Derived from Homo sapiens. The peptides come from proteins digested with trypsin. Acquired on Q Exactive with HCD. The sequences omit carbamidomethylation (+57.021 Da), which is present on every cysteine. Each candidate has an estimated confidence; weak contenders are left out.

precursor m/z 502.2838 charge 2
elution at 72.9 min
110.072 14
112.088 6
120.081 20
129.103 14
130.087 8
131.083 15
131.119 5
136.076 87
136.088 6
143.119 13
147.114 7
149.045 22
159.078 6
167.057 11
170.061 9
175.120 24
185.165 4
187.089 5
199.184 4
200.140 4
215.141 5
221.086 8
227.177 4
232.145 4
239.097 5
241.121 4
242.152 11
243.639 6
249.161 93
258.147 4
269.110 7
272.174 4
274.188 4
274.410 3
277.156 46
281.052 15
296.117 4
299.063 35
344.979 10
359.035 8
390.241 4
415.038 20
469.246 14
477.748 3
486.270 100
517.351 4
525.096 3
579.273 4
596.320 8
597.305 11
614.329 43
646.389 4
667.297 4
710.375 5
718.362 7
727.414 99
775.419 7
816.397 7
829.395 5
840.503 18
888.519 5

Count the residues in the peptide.
8 residues long.

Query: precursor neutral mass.
Neutral mass = 2 × (m/z − 1.00728) = 1002.553 Da.

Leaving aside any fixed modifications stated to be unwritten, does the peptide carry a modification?
No, there is none to report.

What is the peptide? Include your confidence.
YILNDLPR
Conf.: high, 98%

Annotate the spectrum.
- imm R-NH3, 112.088
- imm Y, 136.076
- y1+, 175.120
- internal IL-CO, 199.184
- internal IL, 227.177
- a2+, 249.161
- y2+, 272.174
- b2+, 277.156
- b3+, 390.241
- b4-H2O+, 486.270
- y5-H2O+, 596.320
- y5-NH3+, 597.305
- y5+, 614.329
- y6+, 727.414
- y7+, 840.503

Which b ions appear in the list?
b2 and b3.

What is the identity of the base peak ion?
Assignment for m/z 486.270: b4-H2O+, i.e. the first 4 residues (YILN), charge 1+ after loss of water.

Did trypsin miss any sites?
The peptide contains none.

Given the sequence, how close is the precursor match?
+3.2 ppm, based on a calculated m/z of 502.2822.